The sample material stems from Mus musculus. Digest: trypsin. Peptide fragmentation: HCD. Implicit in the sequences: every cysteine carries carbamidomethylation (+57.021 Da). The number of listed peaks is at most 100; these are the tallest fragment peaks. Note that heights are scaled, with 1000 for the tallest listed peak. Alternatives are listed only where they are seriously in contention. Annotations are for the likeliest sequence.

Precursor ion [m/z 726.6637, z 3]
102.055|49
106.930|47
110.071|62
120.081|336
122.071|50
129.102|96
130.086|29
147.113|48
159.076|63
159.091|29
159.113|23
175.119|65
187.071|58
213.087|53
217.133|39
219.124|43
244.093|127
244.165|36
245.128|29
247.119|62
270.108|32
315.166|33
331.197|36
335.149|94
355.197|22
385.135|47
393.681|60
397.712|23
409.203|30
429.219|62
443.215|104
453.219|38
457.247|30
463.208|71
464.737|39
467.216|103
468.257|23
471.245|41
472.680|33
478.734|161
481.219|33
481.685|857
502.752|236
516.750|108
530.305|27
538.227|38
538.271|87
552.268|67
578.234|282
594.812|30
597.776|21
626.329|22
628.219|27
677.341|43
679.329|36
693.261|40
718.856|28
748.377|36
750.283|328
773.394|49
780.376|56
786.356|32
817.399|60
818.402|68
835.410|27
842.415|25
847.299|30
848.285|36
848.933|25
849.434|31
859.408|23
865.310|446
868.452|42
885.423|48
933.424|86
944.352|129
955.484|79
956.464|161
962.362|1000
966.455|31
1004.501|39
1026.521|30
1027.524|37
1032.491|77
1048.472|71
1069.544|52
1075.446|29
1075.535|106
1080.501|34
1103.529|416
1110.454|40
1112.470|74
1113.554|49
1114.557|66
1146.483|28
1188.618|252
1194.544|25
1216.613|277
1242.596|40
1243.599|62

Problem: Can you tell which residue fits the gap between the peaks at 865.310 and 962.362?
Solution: With a residue mass of 97.053, proline (P) matches the gap of 97.052.

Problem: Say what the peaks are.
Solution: 175.12 is y1 +R; 335.15 is y2 +C; 578.23 is y5 +GGE; 693.26 is y6 +D; 750.28 is y7 +G; 865.31 is y8 +N(deam); 962.36 is y9 +P; 481.69 is y9^2; 1075.45 is y10 +L; 538.23 is y10^2; 1146.48 is y11 +A; 245.13 is b2 +FP; 773.39 is b7; 933.42 is b8 +C; 467.22 is b8^2; 1032.49 is b9 +V; 516.75 is b9^2; 1103.53 is b10 +A; 552.27 is b10^2; 1216.61 is b11 +L; 847.30 is y8-H2O; 848.29 is y8-NH3; 944.35 is y9-H2O; 472.68 is y9-H2O^2; 217.13 is a2; 1004.50 is a9; 1075.54 is a10; 1188.62 is a11; 159.08 is internal-GE-CO; 187.07 is internal-GE; 213.09 is internal-PN(deam); 244.09 is internal-GGE; 270.11 is internal-PN(deam)G; 385.14 is internal-PN(deam)GD; 626.33 is internal-PSLRGD; 102.06 is E immonium; 120.08 is F immonium

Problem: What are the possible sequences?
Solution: FPSLRGDCVALPN(deam)GDGGECR [firm]

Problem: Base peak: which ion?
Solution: At m/z 962.362: y9, corresponding to the last 9 residues (PNGDGGECR), charge 1+.

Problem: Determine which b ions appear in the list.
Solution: b2, b7, b8, b9, b10 and b11.

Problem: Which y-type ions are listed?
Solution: y1, y2, y5, y6, y7, y8, y9, y10 and y11.